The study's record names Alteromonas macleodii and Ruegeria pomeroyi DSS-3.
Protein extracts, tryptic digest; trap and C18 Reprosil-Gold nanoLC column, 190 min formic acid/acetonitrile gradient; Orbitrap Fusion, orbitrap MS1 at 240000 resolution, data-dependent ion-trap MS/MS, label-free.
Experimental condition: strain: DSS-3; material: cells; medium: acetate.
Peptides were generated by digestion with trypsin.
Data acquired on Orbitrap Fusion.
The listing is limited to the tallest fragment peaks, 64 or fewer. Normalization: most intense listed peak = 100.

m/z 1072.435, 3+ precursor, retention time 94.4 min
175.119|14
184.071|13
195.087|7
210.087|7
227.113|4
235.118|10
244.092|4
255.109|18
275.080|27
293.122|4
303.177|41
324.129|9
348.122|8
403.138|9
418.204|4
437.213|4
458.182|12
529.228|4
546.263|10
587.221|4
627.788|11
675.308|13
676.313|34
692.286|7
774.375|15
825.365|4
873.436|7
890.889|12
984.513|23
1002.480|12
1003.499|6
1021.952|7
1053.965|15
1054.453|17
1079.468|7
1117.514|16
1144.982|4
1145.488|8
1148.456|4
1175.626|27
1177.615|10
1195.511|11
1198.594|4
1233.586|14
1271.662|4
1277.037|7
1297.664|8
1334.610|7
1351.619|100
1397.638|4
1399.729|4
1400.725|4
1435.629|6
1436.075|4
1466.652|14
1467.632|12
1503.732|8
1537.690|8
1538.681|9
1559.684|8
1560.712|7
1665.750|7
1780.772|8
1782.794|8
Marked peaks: 175.119: y1 | 303.177: y3 | 418.204: y4 | 546.263: y5 | 675.308: y6 | 774.375: y7 | 873.436: y8 | 1002.480: y9 | 1117.514: y10 | 627.788: y11++ | 1351.619: y12 | 676.313: y12++ | 1466.652: y13 | 1537.690: y14 | 1665.750: y15 | 1780.772: y16 | 890.889: y16++ | 1021.952: y18++ | 1079.468: y19++ | 1144.982: y20++ | 1195.511: y21++ | 1277.037: y22++ | 275.080: b3 | 403.138: b5 | 529.228: y5-NH3 | 1334.610: y12-NH3 | 235.118: internal-PH | 244.092: internal-DQ | 348.122: internal-TMD | 1145.488: y20++ 13C | 1538.681: y14 13C
Proposed peptide: GGC[+57.0215]AGMEYTMDYVDQADPHDEVVEQDGAR [0.99]
PTMs: carbamidomethylation on C3; Chemical formula: C131H195N37O52S3; Calculated monoisotopic mass: 3214.2914 Da; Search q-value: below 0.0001; Protein: Iron-sulfur cluster assembly accessory protein (SPO2620, Q5LQ76); Protein's organism: Ruegeria pomeroyi; Stretches of unproven order: G1-C3, A4-G5, M6-E7, Y12-V13, G27-A28